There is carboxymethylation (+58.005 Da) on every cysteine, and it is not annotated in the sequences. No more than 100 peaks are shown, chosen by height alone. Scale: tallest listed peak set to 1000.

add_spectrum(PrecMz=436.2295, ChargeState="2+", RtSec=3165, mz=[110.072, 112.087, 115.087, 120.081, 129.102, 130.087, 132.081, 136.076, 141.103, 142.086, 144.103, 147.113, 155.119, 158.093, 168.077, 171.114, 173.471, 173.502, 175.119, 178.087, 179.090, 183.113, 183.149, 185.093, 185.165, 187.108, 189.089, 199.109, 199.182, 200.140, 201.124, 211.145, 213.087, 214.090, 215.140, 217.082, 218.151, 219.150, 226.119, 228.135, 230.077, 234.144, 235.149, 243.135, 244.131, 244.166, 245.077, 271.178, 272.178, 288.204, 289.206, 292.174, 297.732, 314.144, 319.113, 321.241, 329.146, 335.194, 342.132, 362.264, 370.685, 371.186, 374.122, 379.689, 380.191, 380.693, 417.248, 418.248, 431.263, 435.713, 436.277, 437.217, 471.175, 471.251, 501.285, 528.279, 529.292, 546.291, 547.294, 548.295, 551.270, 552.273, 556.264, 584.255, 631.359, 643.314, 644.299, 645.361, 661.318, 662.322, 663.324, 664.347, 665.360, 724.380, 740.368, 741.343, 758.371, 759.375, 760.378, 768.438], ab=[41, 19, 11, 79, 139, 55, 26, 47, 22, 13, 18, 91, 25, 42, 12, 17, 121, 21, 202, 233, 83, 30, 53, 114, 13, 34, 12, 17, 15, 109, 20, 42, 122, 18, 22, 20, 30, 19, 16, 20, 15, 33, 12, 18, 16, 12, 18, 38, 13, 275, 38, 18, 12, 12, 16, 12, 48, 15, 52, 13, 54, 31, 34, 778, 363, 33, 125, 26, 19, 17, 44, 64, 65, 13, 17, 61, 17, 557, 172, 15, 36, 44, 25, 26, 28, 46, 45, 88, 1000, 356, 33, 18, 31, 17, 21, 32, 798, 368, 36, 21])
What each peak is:
  175.119 y1
  288.204 y2
  417.248 y3
  546.291 y4
  661.318 y5
  758.371 y6
  379.689 y6(2+)
  211.145 b2
  584.255 b5
  158.093 y1-NH3
  271.178 y2-NH3
  528.279 y4-H2O
  740.368 y6-H2O
  741.343 y6-NH3
  370.685 y6-H2O(2+)
  183.149 a2
  556.264 a5
  185.093 PD-CO internal
  213.087 PD internal
  215.140 EL-CO internal
  217.082 DE-CO internal
  243.135 EL internal
  245.077 DE internal
  342.132 PDE internal
  374.122 DEE internal
  471.175 PDEE internal
  112.087 Imm-R-NH3
  214.090 PD internal iso1
  289.206 y2 iso1
  371.186 y6-H2O(2+) iso1
  380.191 y6(2+) iso1
  380.693 y6(2+) iso2
  418.248 y3 iso1
  547.294 y4 iso1
  548.295 y4 iso2
  662.322 y5 iso1
  663.324 y5 iso2
  759.375 y6 iso1
  760.378 y6 iso2
Call: IPDEELR, very high, 99%
Calculated monoisotopic mass: 870.4447 Da | Matched intensity: 74% | Order not fixed by the main ion series: none

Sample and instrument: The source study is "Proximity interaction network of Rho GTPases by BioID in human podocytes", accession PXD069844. In terms of species, the sample is from Homo sapiens. Sample details: material: immortalized podocytes, streptavidin pulldown; treatment: BioID bait Rac1; genotype: nucleotide-free mutant. Peptides were generated by digestion with trypsin. The mass spectrometer was Orbitrap Fusion.